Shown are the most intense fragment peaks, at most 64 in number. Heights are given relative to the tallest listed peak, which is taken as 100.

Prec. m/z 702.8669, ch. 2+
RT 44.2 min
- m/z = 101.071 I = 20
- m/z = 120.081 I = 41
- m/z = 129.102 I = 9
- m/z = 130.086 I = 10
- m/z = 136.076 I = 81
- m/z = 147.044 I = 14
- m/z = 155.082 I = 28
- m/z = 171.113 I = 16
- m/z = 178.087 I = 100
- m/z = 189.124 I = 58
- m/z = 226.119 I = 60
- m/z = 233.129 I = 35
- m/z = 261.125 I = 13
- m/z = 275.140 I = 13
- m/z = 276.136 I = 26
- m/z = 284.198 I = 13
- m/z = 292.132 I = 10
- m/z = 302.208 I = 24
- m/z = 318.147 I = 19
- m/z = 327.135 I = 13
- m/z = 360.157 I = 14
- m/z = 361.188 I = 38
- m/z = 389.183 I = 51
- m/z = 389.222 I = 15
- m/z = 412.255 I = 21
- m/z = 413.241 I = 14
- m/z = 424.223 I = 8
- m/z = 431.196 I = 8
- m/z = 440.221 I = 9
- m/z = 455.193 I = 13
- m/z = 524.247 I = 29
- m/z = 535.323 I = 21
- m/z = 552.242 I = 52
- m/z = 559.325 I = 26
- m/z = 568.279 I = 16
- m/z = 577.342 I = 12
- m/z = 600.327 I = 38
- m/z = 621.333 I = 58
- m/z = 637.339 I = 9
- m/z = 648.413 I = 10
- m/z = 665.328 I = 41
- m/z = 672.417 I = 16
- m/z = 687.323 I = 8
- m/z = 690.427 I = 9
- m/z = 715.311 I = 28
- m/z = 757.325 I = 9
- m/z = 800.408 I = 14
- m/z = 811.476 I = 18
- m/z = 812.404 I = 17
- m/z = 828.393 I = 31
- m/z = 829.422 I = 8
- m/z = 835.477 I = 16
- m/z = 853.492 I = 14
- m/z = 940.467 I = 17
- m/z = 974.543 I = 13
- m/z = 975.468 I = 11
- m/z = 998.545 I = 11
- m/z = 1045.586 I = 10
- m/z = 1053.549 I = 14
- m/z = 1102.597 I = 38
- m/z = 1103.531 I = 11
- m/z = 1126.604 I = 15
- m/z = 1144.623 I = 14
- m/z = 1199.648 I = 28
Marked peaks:
m/z 535.323: y4
m/z 648.413: y5
m/z 811.476: y6
m/z 974.543: y7
m/z 1045.586: y8
m/z 1102.597: y9
m/z 1199.648: y10
m/z 600.327: y10(2+)
m/z 360.157: b3
m/z 431.196: b4
m/z 757.325: b6
m/z 129.102: y1-18
m/z 130.086: y1-17
m/z 178.087: a1
m/z 275.140: a2
m/z 226.119: internal PGA
m/z 292.132: internal GAY
m/z 389.183: internal PGAY
m/z 389.222: internal IFQ
m/z 424.223: internal YIF
m/z 440.221: internal YYI
m/z 455.193: internal GAYY
m/z 665.328: internal PGAYYI
m/z 101.071: immonium Q
m/z 120.081: immonium F
m/z 136.076: immonium Y
Proposed peptide: (ac)-YPGAYYIFQIK [fair, 80%]; YPGAYYIFQIK(ac) [speculative, 20%]
Protein match: Fibulin-5 (FBLN5, Q9UBX5); Position in protein: 374-384; Measured neutral mass: 1403.719 Da

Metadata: Sample species: Homo sapiens. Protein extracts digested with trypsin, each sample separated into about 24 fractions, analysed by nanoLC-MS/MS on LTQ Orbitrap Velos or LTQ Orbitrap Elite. Cleaved with trypsin. For these spectra the fragmentation method was HCD.